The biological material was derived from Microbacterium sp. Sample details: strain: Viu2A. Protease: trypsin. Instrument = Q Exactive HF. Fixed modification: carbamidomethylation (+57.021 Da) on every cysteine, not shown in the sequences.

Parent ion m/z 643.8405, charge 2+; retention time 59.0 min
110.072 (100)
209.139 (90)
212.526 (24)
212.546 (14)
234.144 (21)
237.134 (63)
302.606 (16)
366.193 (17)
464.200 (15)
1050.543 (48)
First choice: HVFVQLVDDSK (90%)
Chemical formula: C58H91N15O18 | Monoisotopic mass: 1285.6667 Da | Mass error: -0.2 ppm | Intensity explained: 87% | Backbone bonds with an ion: 3 of 10 | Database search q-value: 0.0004 | Protein match: 50S ribosomal protein L18 (rplR, A0ACD4B450) | Location: 38-48
Assigned peaks: 110.072 -> imm H; 209.139 -> a2; 237.134 -> b2; 1050.543 -> y9; 234.144 -> y2; 366.193 -> b3-H2O; 464.200 -> y4